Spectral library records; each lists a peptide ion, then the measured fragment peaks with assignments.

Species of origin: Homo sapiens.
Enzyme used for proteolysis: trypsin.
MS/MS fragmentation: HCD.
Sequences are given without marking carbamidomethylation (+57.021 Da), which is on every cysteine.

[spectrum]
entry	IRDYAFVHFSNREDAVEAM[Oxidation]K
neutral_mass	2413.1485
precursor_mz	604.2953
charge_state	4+
(102.055 8) immonium E
(110.072 72) immonium H
(120.081 41) immonium F
(129.102 42) y1-H2O
(130.086 17) y1-NH3
(136.076 7) immonium Y
(147.113 24) y1
(173.129 5)
(221.128 35)
(230.150 9) y2-CH4SO
(249.123 13)
(253.166 5) b2-NH3
(285.135 5) internal HF
(294.148 8) y2
(301.187 8) y3-CH4SO
(365.185 9) y3
(369.700 5)
(385.219 5) b3
(495.907 20)
(501.762 25) b8 2+
(517.240 25) y13 3+
(549.248 6)
(575.296 6) b9 2+
(583.792 7)
(584.043 14)
(584.285 27) b14 3+
(588.295 75) parent-CH4SO 4+
(588.545 100) parent-CH4SO 4+ isotope
(593.272 7)
(596.273 4)
(600.041 9) parent-NH3 4+
(600.293 6) parent-NH3 4+ isotope
(600.787 4)
(601.292 12) y11-CH4SO 2+
(607.961 13) b15 3+
(619.319 26) b5
(628.786 6)
(633.293 13) y11 2+
(640.984 12) b16 3+
(664.333 6) y6
(665.824 5)
(674.828 29) y12-CH4SO 2+
(678.326 5)
(683.997 34) b17 3+
(706.827 33) y12 2+
(707.677 16) b18 3+
(712.314 10)
(738.392 10) a6
(741.361 6)
(743.357 24) y13-CH4SO 2+
(749.319 4)
(766.388 49) b6
(775.355 19) y13 2+
(837.462 20) a7
(859.382 7)
(865.456 51) b7
(875.919 7) b14 2+
(911.436 10) b15 2+
(960.431 19)
(960.972 7) b16 2+
(961.447 14)
(1025.495 10) b17 2+
(1048.471 6)
(1061.013 6) b18 2+
How sure: 0.99